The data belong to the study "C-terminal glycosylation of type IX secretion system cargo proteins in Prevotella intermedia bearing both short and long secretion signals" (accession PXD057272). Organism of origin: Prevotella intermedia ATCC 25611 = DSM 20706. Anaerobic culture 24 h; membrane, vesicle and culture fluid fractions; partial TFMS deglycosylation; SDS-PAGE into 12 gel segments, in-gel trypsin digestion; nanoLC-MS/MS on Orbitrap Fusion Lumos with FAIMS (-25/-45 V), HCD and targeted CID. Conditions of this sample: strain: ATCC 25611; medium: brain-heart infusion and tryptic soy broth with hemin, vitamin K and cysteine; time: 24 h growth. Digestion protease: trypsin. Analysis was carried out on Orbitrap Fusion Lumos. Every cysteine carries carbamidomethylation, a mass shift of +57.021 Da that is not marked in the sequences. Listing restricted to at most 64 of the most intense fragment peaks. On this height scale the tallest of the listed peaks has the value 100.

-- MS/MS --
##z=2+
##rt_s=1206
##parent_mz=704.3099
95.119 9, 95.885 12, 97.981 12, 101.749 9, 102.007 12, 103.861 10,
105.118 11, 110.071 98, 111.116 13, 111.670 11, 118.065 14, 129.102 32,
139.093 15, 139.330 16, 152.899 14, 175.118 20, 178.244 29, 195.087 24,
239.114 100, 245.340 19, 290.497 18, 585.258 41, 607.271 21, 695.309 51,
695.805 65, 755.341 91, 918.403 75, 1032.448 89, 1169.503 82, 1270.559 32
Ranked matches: {"HTHNYPHCWR": "99%"}
Mods: only the fixed ones | Chemical formula: C62H82N22O15S | Explained intensity: 71% | Cleavages seen: 6 of 9 | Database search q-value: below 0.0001 | Protein match: Isoleucine--tRNA ligase (ileS, A0AAD1BKA8) | Position in protein: 516-525 | Protein's organism: Prevotella intermedia | Stretches of unproven order: P6-W9
What each peak is: 110.071 [immonium H]; 175.118 [y1]; 239.114 [b2]; 585.258 [y8 2+]; 695.309 [prec-H2O 2+]; 695.805 [prec-NH3 2+]; 755.341 [y5]; 918.403 [y6]; 1032.448 [y7]; 1169.503 [y8]; 1270.559 [y9]